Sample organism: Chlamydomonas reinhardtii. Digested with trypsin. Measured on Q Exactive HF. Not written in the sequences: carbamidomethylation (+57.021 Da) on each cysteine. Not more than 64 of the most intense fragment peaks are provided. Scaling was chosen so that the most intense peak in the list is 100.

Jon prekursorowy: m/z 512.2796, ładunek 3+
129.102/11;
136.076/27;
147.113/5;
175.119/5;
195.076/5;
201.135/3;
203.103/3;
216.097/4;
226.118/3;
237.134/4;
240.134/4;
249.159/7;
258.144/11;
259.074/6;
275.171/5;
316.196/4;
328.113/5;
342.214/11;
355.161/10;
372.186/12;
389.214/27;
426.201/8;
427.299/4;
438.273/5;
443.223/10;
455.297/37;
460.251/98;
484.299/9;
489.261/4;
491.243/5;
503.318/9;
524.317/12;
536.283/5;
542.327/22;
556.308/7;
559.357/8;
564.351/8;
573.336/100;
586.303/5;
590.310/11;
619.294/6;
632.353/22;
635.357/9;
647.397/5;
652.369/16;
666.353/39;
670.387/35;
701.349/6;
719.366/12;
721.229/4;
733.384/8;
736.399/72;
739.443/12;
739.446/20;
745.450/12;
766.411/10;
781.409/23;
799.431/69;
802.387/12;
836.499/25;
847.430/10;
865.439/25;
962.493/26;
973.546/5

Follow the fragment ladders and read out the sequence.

With a charge of 3+, the precursor at m/z 512.2796 amounts to 1533.817 Da as a neutral molecule.

y ions: C-terminus first, starting mass water plus a proton (19.018):
y1 147.113: +128.095 = K
y2 275.171: +128.058 = Q
y3 389.214: +114.043 = N
y4 460.251: +71.037 = A
y5 573.336: +113.085 = L/I
y6 736.399: +163.063 = Y
y7 865.439: +129.040 = E
Between the last y ion and the whole peptide (MH+): 669.39 = an unread stretch

b ladder (N-terminus first), start = proton (1.007):
b(n) 342.214: +341.207 = an unread stretch
b(n) 455.297: +113.083 = L/I
b(n) 542.327: +87.030 = S
b(n) 670.387: +128.060 = Q
b(n) 799.431: +129.044 = E
b(n) 962.493: +163.062 = Y

Partial sequence: [341.207]LSQEYLANQK. I and L are not distinguished.

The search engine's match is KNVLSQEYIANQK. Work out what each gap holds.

KNV weighs 341.206, for the gap of 341.207.
Whole peptide: calculated 1533.815 Da, measured 1533.817.

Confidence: 0.99
Marked peaks: y1-H2O at 129.102, imm. Y at 136.076, y1 at 147.113, int(SQ) at 216.097, b2-NH3 at 226.118, y2-NH3 at 258.144, y2 at 275.171, b3 at 342.214, y3-NH3 at 372.186, y3 at 389.214, a4 at 427.299, b4-NH3 at 438.273, y4-NH3 at 443.223, b4 at 455.297, y4 at 460.251, b5-H2O at 524.317, b5 at 542.327, y5-NH3 at 556.308, y5 at 573.336, b6 at 670.387, y6-NH3 at 719.366, y6 at 736.399, b7 at 799.431, y7-H2O at 847.430, y7 at 865.439, b8 at 962.493